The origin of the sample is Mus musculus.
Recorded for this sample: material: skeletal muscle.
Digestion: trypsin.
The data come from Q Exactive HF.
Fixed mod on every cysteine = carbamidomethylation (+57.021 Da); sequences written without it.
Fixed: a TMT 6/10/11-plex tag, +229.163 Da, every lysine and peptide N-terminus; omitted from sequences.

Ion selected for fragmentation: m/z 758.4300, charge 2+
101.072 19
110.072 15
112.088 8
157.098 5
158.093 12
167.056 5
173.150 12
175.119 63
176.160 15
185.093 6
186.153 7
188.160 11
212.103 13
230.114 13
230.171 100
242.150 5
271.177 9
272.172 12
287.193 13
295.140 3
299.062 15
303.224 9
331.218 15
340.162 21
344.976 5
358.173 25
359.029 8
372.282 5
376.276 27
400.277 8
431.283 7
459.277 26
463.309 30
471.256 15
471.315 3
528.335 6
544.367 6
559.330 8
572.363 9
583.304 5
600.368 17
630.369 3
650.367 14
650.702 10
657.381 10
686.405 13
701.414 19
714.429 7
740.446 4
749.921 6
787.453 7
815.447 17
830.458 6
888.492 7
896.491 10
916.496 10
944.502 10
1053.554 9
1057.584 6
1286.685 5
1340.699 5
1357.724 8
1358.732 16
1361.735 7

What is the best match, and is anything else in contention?
TQLNETHSK
Match confidence: near certain, 99%
Close rivals: n/a

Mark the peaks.
101.072 → immonium Q
110.072 → immonium H
230.171 → tag ion
303.224 → a1
331.218 → b1
376.276 → y1
431.283 → a2
459.277 → b2
463.309 → y2
544.367 → a3
572.363 → b3
600.368 → y3
686.405 → b4
701.414 → y4
749.921 → precursor-NH3^2+
787.453 → a5
815.447 → b5
830.458 → y5
916.496 → b6
944.502 → y6
1053.554 → b7
1057.584 → y7

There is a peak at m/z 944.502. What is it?
The ion at m/z 944.502 is y6, corresponding to the last 6 residues (NETHSK), charge 1+.